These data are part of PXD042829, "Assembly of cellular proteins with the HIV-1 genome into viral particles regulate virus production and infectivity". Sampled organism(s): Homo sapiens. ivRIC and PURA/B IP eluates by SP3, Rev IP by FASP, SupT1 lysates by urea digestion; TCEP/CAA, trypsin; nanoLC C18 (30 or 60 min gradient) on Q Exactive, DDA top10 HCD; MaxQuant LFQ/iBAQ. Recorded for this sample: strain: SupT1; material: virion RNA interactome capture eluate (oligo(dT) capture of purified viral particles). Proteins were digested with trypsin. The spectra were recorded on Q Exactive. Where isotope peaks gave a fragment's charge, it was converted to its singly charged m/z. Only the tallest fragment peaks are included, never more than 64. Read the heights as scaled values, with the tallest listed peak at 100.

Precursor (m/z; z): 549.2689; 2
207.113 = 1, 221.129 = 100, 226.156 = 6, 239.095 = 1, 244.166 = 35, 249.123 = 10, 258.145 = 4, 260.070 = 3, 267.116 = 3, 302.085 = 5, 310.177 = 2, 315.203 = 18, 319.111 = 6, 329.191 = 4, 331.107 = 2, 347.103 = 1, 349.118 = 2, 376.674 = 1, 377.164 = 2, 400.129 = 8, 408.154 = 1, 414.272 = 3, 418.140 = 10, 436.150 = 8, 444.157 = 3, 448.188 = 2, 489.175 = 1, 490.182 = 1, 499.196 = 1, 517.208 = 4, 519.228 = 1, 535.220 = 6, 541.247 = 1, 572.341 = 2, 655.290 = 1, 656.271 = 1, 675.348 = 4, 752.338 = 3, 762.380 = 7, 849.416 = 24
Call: TFSSCSAVAPK (secure)
Modifications: none | Molecular formula: C47H76N12O16S | Error: +0.9 ppm | Explained intensity: 71% | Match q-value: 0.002
Peak assignments:
244.166 → y2
315.203 → y3
414.272 → y4
572.341 → y6
675.348 → y7
762.380 → y8
849.416 → y9
249.123 → b2
226.156 → y2-H2O
221.129 → a2
258.145 → int(SAV)
349.118 → int(SCSA)